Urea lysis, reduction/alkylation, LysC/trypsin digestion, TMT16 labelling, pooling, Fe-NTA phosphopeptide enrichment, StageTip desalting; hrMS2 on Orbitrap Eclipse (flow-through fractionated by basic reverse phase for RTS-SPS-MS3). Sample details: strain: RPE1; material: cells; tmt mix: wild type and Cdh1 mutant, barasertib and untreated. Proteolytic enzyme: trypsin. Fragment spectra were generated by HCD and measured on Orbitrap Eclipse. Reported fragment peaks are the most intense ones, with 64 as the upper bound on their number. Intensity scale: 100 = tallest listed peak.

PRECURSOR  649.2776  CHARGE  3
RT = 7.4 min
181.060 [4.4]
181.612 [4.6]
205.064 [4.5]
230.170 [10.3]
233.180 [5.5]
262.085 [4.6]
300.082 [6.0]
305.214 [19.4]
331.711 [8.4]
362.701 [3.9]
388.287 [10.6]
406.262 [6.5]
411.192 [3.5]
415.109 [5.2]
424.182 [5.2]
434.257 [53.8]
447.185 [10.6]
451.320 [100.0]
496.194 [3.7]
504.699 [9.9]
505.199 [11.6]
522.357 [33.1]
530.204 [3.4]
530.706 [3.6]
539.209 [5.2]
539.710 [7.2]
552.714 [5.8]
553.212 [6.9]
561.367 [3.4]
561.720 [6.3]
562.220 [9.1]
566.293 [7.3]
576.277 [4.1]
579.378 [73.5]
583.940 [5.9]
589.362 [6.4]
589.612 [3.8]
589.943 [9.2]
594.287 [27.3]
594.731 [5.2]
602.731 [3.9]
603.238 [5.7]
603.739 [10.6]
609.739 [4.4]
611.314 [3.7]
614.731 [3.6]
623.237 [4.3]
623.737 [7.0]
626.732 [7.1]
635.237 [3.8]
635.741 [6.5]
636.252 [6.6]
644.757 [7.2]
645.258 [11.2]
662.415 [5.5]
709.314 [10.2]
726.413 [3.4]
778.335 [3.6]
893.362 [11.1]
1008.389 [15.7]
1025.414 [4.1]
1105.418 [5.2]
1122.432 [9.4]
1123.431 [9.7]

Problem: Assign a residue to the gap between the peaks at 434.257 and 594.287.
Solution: The spacing comes out at 160.030. That corresponds to cysteine (C) with carbamidomethylation, residue mass 160.031.

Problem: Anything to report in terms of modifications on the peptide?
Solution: Yes, a TMTpro tag on the N-terminus, carbamidomethylation on C2, phosphorylation on S4, oxidation on M8 and a TMTpro tag on K11.

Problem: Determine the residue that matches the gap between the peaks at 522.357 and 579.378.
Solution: That is a gap of 57.021, so it matches glycine (G) (residue mass 57.021).

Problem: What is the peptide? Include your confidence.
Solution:
1) [TMTpro]-EC[Carbamidomethyl]DS[Phospho]DDNM[Oxidation]GAK[TMTpro] - 0.99

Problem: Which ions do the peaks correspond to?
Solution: 205.064 (int(M[Oxidation]G)) | 262.085 (int(NM[Oxidation])) | 305.214 (intact tag) | 406.262 (a1) | 434.257 (b1) | 451.320 (y1) | 522.357 (y2) | 561.367 (y3-H2O) | 566.293 (a2) | 576.277 (b2-H2O) | 579.378 (y3) | 594.287 (b2) | 662.415 (y4-CH4SO) | 709.314 (b3) | 726.413 (y4) | 778.335 (b4-H3PO4) | 893.362 (b5-H3PO4) | 1008.389 (b6-H3PO4) | 1122.432 (b7-H3PO4) | 1123.431 (b7-H3PO4 13C)

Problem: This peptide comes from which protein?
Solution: E3 SUMO-protein ligase ZNF451 (ZNF451, Q9Y4E5), residues 1024 to 1034.

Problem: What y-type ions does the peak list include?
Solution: y1, y2, y3 and y4.